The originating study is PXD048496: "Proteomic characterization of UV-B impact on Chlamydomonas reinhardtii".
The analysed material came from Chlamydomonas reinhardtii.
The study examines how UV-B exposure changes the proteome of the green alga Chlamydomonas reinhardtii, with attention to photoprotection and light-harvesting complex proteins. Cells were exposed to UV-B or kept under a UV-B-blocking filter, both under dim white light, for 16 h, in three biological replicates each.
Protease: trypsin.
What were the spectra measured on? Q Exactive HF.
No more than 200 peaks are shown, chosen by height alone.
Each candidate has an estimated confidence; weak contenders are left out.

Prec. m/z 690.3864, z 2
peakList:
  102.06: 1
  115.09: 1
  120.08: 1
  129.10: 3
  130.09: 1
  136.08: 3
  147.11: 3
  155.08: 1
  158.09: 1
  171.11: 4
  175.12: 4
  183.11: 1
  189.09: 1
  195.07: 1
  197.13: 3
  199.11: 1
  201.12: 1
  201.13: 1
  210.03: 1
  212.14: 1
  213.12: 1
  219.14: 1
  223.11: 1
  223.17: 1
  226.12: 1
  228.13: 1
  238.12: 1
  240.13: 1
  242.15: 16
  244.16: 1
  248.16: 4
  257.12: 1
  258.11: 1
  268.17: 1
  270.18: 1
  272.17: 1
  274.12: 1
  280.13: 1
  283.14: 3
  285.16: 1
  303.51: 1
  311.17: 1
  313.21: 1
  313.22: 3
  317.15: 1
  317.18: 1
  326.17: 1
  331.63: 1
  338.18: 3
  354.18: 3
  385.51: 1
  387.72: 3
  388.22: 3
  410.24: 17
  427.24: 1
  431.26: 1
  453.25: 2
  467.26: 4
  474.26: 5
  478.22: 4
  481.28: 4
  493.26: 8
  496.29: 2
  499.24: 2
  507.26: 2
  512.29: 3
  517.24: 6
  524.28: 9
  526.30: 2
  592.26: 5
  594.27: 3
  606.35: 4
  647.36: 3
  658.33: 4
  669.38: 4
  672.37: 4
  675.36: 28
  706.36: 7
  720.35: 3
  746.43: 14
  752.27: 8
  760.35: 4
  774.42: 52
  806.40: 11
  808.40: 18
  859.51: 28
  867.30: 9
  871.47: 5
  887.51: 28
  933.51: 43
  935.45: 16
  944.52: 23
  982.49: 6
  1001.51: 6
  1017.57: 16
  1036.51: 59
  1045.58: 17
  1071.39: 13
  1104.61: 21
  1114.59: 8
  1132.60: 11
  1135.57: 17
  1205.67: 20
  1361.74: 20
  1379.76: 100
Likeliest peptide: RVNAAYVIGTSTK, high, 99%
Modified residues: none; Monoisotopic mass: 1378.7569 Da; Mass error: +1.0 ppm; Matched intensity: 47%; Cleavages seen: 8 of 12; Protein match: Uncharacterized protein (CHLRE_01g011000v5, A8HP90); Residues: 125-137; Order not shown by the fragments: R1-A5
Marked peaks: 147.11 -> y1, 248.16 -> y2, 493.26 -> y5, 606.35 -> y6, 512.29 -> b5, 675.36 -> b6, 338.18 -> b6++, 774.42 -> b7, 387.72 -> b7++, 887.51 -> b8, 944.52 -> b9, 1045.58 -> b10, 1132.60 -> b11, 129.10 -> y1-H2O, 130.09 -> y1-NH3, 317.18 -> y3-H2O, 658.33 -> b6-NH3, 1114.59 -> b11-H2O, 647.36 -> a6, 746.43 -> a7, 859.51 -> a8, 1104.61 -> a11, 1379.76 -> prec, 257.12 -> int(NAA), 270.18 -> int(VIG), 136.08 -> immonium Y